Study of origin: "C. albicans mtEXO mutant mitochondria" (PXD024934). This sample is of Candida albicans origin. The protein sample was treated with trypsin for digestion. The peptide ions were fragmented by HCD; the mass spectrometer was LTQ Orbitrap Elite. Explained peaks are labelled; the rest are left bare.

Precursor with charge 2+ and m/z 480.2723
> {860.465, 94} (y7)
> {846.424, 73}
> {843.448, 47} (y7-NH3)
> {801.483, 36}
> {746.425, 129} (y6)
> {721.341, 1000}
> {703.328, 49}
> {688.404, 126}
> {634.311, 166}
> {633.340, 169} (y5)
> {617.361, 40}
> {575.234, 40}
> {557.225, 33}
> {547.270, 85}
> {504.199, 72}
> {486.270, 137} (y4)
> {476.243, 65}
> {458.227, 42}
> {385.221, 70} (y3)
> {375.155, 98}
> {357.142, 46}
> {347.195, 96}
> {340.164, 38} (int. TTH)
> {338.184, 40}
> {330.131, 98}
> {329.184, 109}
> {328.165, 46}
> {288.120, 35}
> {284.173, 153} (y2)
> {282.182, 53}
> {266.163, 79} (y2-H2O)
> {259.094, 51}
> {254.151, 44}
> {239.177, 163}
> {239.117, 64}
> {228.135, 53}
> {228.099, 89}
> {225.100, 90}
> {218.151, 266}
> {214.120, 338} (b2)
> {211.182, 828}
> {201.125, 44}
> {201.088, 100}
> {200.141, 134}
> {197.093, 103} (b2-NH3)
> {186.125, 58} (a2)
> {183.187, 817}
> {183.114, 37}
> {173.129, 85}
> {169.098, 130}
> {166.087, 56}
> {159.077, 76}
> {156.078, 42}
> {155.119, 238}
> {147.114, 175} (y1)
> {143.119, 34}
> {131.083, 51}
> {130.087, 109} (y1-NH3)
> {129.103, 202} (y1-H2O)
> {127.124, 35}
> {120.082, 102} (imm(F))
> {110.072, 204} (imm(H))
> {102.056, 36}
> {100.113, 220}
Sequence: VNLFTTHK, 99%
Molecular formula: C44H70N12O12
Calculated monoisotopic mass: 958.5236 Da
Explained intensity: 26%
Cleavages seen: 7 of 7
Measured neutral mass: 958.530 Da